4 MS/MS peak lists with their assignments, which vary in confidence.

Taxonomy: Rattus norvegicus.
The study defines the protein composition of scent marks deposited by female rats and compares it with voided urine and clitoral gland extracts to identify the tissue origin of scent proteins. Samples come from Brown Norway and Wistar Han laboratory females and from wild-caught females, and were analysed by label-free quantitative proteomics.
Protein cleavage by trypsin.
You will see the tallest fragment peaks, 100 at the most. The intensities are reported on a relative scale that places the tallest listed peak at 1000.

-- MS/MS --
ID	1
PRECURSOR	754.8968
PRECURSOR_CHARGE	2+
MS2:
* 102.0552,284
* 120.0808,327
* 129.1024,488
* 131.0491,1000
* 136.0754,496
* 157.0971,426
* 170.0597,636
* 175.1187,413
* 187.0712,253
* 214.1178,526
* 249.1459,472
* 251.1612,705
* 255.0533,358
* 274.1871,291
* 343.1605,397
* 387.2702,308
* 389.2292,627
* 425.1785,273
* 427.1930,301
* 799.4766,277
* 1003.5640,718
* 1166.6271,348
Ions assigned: 102.0552 (E immonium), 120.0808 (F immonium), 129.1024 (a1), 136.0754 (Y immonium), 157.0971 (b1), 175.1187 (y1), 187.0712 (int. GE), 214.1178 (b2), 274.1871 (y2), 343.1605 (b3), 387.2702 (y3), 799.4766 (y7), 1003.5640 (y9), 1166.6271 (y10)
Putative peptide: [Carbamyl]-LGEYGFQNAVLVR [85%]

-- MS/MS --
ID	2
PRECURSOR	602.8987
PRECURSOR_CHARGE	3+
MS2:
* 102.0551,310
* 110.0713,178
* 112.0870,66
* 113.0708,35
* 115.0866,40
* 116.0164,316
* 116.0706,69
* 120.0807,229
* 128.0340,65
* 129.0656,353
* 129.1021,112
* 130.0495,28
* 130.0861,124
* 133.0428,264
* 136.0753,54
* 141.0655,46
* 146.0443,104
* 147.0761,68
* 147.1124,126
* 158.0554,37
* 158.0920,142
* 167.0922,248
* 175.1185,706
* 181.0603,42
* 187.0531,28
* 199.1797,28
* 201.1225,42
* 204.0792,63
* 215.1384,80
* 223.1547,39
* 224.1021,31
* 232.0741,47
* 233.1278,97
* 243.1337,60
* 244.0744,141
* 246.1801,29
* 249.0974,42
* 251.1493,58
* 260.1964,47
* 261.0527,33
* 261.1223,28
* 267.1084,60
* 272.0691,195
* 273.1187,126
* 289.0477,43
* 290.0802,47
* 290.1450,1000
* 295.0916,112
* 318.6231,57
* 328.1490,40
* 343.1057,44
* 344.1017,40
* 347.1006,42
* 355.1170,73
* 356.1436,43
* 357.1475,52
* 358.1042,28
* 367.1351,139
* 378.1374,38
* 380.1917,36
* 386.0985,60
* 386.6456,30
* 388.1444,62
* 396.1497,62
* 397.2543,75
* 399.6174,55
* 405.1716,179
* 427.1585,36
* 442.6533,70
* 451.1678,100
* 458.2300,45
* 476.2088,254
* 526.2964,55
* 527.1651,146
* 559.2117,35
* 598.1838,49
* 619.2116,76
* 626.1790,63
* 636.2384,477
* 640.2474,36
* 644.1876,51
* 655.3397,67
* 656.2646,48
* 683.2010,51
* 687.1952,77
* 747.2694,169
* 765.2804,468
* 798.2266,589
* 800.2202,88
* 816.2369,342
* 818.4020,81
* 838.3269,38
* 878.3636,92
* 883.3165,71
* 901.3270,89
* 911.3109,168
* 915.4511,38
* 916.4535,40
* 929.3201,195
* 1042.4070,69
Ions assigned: 102.0551 (a1), 110.0713 (H immonium), 112.0870 (R-NH3 immonium), 133.0428 (C(cam) immonium), 158.0920 (y1-NH3), 175.1185 (y1), 204.0792 (int. C[Carbamidomethyl]A-CO), 215.1384 (int. LE-CO), 232.0741 (int. C[Carbamidomethyl]A), 243.1337 (int. LE), 272.0691 (b2-H2O), 273.1187 (y2-NH3), 290.0802 (b2), 290.1450 (y2), 318.6231 (y5 2+), 347.1006 (int. C[Carbamidomethyl]AD), 355.1170 (int. C[Carbamidomethyl]H[Carbamidomethyl]), 367.1351 (int. H[Carbamidomethyl]GD), 388.1444 (y3-NH3), 399.6174 (b6-H2O 2+), 405.1716 (y3), 476.2088 (y4), 527.1651 (int. C[Carbamidomethyl]H[Carbamidomethyl]GD), 619.2116 (y5-NH3), 626.1790 (b4-H2O), 636.2384 (y5), 644.1876 (b4), 683.2010 (b5-H2O), 747.2694 (y6-H2O), 765.2804 (y6), 798.2266 (b6-H2O), 816.2369 (b6), 878.3636 (y7), 901.3270 (a7), 911.3109 (b7-H2O), 929.3201 (b7), 1042.4070 (b8)
Putative peptide: EC[Carbamidomethyl]C[Carbamidomethyl]H[Carbamidomethyl]GDLLEC[Carbamidomethyl]ADDR [40%]; or [Carbamidomethyl]-EC[Carbamidomethyl]C[Carbamidomethyl]HGDLLEC[Carbamidomethyl]ADDR [30%]
Positional isomers that this scan does not fully resolve.

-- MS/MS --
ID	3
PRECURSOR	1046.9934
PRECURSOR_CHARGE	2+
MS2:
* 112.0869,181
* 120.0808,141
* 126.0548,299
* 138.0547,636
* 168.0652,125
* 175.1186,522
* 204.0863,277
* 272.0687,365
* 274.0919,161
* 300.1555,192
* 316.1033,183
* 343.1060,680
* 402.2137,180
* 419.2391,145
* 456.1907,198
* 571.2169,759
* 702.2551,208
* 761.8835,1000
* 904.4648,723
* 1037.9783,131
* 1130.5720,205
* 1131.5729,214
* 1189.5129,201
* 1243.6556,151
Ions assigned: 112.0869 (R-NH3 immonium), 120.0808 (F immonium), 175.1186 (y1), 272.0687 (b2), 300.1555 (int. ALD), 343.1060 (b3), 402.2137 (y3-NH3), 419.2391 (y3), 456.1907 (b4), 571.2169 (b5), 702.2551 (b6), 761.8835 (y13 2+), 904.4648 (y8), 1037.9783 (prec-H2O 2+), 1130.5720 (y10-NH3), 1131.5729 (y10-NH3 M+1), 1189.5129 (b10), 1243.6556 (y11-NH3)
Putative peptide: C[Carbamidomethyl]Q[Ammonia-loss]ALDMMISRPPGFSPFR [40%]

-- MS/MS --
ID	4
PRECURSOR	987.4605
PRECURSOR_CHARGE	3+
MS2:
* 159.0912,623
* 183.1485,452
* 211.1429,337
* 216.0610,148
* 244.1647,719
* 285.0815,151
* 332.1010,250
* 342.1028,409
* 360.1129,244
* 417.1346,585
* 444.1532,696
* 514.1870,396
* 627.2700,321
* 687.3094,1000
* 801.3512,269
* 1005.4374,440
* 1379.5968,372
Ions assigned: 159.0912 (W immonium), 183.1485 (int. PL-CO), 211.1429 (int. PL), 216.0610 (b2), 244.1647 (y2), 285.0815 (b3-H2O), 332.1010 (int. C[Carbamidomethyl]NG), 342.1028 (b4-H2O), 360.1129 (b4), 417.1346 (b5), 444.1532 (int. PC[Carbamidomethyl]GE), 514.1870 (b6), 627.2700 (b7), 687.3094 (y6), 801.3512 (y7), 1005.4374 (y9), 1379.5968 (y12)
Putative peptide: [Carbamyl]-GDSGGPLIC[Carbamidomethyl]NGVLQGITSWGFNPC[Carbamidomethyl]GEPK [40%]